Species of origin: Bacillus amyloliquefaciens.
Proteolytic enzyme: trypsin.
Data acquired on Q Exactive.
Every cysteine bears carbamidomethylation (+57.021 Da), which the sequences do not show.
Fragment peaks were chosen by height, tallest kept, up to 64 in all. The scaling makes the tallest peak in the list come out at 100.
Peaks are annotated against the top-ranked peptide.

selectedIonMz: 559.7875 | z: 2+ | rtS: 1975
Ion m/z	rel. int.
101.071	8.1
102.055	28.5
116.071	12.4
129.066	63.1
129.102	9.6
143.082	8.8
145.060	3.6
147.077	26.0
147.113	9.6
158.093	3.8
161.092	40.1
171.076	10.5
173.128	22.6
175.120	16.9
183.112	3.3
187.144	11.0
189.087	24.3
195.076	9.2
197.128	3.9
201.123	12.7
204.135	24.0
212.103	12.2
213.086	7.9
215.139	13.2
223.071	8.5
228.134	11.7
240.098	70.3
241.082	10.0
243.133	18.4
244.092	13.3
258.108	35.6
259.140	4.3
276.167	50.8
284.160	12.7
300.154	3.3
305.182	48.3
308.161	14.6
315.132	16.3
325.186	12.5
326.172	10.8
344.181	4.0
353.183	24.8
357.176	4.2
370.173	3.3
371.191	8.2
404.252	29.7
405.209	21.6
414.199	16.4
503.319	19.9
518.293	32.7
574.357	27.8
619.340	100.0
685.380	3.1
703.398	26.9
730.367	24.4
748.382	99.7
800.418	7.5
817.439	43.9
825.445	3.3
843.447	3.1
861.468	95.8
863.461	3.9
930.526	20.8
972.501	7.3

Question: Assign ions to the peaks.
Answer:
175.120,y1 +R
276.167,y2 +T
405.209,y3 +E
518.293,y4 +L
619.340,y5 +T
748.382,y6 +E
861.468,y7 +L
258.108,b2 +EQ
371.191,b3 +L
158.093,y1-17
259.140,y2-17
730.367,y6-18
972.501,y8-17
240.098,b2-18
241.082,b2-17
353.183,b3-18
102.055,a1
187.144,int. TL-28
197.128,int. TL-18
215.139,int. TL
243.133,int. LE
326.172,int. LET-18
344.181,int. LET
101.071,immonium Q

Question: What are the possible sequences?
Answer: EQLETLETR
Confidence in the match: 99%
Competing matches: none
Probably co-isolated: TSLNEAVVTGK/2 at m/z 559.81, with y1 147.113, b2 189.087, y2 204.135, y3 305.182, y4 404.252, y5 503.319, y6 574.357, y7 703.398, y8 817.439, y9 930.526